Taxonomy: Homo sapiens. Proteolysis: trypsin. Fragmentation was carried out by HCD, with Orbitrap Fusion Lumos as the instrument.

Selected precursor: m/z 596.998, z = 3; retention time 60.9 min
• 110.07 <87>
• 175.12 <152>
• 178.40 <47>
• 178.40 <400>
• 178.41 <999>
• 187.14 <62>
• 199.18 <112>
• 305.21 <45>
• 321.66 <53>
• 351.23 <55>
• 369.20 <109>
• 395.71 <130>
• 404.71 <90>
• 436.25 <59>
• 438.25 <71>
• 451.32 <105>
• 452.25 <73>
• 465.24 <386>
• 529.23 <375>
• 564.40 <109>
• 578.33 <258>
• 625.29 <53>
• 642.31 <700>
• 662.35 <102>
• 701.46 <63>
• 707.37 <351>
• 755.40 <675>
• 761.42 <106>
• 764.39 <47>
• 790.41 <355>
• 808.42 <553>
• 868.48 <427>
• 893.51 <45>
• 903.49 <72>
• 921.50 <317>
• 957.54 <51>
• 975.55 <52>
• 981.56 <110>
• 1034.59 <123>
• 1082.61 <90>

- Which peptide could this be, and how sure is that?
  [TMTpro]-C[Carbamidomethyl]LETLLILC[Carbamidomethyl]GHR
How sure: near certain

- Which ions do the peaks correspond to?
  110.07 imm(H) | 175.12 y1 | 305.21 whole tag | 321.66 y5++ | 369.20 y3 | 465.24 b1 | 529.23 y4 | 578.33 b2 | 625.29 y5-NH3 | 642.31 y5 | 707.37 b3 | 755.40 y6 | 790.41 b4-H2O | 808.42 b4 | 868.48 y7 | 893.51 a5 | 903.49 b5-H2O | 921.50 b5 | 981.56 y8 | 1034.59 b6 | 1082.61 y9
Further peaks fit a co-eluting peptide: [TMTpro]-MPEVITIHLK[TMTpro] [z=3] - 451.32 y1 | 564.40 y2 | 662.35 b3 | 701.46 y3 | 761.42 b4 | 975.55 b6